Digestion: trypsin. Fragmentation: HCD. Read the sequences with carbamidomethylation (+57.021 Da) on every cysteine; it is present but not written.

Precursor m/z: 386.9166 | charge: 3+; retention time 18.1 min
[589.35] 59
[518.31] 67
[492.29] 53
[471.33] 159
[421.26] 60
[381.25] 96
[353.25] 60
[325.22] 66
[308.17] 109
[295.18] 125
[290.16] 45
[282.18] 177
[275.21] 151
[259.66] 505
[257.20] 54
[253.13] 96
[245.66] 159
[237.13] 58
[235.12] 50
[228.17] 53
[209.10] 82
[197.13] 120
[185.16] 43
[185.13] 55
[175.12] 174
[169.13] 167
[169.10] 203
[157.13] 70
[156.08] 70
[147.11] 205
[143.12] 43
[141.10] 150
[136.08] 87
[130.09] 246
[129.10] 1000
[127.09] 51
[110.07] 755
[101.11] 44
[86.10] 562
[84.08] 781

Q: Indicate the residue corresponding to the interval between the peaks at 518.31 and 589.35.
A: Here the gap is 71.04, a match for alanine (A) with its residue mass of 71.04.

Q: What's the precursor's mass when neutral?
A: The neutral mass is 1157.728 Da, from (m/z − 1.00728) × 3.

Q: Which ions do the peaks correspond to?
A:
* 147.11 = y1
* 275.21 = y2
* 471.33 = y4
* 169.10 = b2
* 282.18 = b3
* 381.25 = b4
* 518.31 = b5
* 259.66 = b5(2+)
* 589.35 = b6
* 295.18 = b6(2+)
* 129.10 = y1-H2O
* 130.09 = y1-NH3
* 257.20 = y2-H2O
* 141.10 = a2
* 353.25 = a4
* 157.13 = internal-AI-CO
* 169.13 = internal-VP-CO
* 185.13 = internal-AI
* 197.13 = internal-VP
* 209.10 = internal-HA
* 228.17 = internal-VK
* 237.13 = internal-VH
* 308.17 = internal-VHA
* 325.22 = internal-PVK
* 421.26 = internal-AIVH
* 84.08 = immonium K-NH3
* 86.10 = immonium L/I
* 101.11 = immonium K
* 110.07 = immonium H

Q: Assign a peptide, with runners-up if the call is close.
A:
#1 PAIVHAVPVKK (0.99)

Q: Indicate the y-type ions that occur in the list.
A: y1, y2 and y4.

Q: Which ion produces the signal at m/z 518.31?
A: The peak at m/z 518.31 is assigned to b5, which represents the first 5 residues (PAIVH), charge 1+.

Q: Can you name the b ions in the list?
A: b2, b3, b4, b5 and b6.

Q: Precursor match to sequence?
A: The calculated m/z is 386.9168, so the error is -0.4 ppm.